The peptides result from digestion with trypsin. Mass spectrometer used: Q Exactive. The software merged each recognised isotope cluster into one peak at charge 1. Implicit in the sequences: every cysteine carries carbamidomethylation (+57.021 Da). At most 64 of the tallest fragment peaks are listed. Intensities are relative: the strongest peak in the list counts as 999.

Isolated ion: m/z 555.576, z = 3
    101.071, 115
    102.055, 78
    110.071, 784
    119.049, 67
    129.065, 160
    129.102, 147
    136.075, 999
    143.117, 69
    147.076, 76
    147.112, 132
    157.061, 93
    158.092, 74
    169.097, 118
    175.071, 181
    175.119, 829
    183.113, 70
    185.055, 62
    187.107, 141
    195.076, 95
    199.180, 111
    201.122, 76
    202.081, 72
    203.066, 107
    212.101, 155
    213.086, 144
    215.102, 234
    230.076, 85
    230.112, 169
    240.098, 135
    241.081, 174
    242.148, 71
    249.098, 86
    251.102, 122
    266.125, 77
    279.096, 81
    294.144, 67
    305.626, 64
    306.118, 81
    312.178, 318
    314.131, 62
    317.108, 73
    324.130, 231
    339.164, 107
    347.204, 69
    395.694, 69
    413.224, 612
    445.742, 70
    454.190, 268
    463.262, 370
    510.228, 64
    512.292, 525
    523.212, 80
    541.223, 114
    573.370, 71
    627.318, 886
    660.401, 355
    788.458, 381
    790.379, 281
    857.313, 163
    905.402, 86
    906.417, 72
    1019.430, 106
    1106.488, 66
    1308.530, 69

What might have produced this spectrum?
#1 QEVDSSNDYDVTHR (confidence 99%)

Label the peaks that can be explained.
175.119 -> y1, 312.178 -> y2, 413.224 -> y3, 512.292 -> y4, 627.318 -> y5, 790.379 -> y6, 395.694 -> y6^2, 905.402 -> y7, 510.228 -> y8^2, 1106.488 -> y9, 1308.530 -> y11, 158.092 -> y1-17, 240.098 -> b2-18, 241.081 -> b2-17, 339.164 -> b3-18, 454.190 -> b4-18, 541.223 -> b5-18, 101.071 -> a1, 230.112 -> a2, 147.076 -> int(SS-28), 157.061 -> int(SS-18), 175.071 -> int(SS), 183.113 -> int(VT-18), 185.055 -> int(DS-18), 187.107 -> int(VD-28), 201.122 -> int(VT), 202.081 -> int(SN), 203.066 -> int(DS), 215.102 -> int(VD), 230.076 -> int(ND), 251.102 -> int(DY-28), 279.096 -> int(DY), 317.108 -> int(SND), 102.055 -> Imm-E, 110.071 -> Imm-H, 136.075 -> Imm-Y

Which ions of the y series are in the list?
y1, y2, y3, y4, y5, y6, y7, y8, y9 and y11.

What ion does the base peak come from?
It is Imm-Y at m/z 136.075: the immonium ion of tyrosine.